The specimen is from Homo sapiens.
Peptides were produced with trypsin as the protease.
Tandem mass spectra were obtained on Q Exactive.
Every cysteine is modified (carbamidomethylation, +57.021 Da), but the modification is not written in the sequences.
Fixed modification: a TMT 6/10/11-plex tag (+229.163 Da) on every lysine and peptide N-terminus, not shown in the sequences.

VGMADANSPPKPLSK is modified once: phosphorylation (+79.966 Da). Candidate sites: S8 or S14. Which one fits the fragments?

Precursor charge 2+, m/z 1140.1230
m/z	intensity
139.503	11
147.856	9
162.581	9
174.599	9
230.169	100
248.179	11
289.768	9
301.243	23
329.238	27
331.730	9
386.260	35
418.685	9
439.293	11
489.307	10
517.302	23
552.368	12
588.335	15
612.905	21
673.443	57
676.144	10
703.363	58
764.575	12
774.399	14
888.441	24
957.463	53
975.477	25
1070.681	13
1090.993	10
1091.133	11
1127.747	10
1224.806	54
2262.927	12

y7++ at 612.905, y4 at 673.443 and y7 at 1224.806 can be matched with the modification on S8, but not with it on S14. S8 is the site: VGMADANS(+79.97)PPKPLSK.

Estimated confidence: confident
What each peak is: whole tag at 230.17 | a1 at 301.24 | b1 at 329.24 | b2 at 386.26 | a3 at 489.31 | b3 at 517.30 | internal-PPK at 552.37 | b4 at 588.34 | y7++ at 612.91 | y4 at 673.44 | b5 at 703.36 | b6 at 774.40 | b7 at 888.44 | b8-H3PO4 at 957.46 | precursor-H3PO4++ at 1091.13 | y6 at 1127.75 | y7 at 1224.81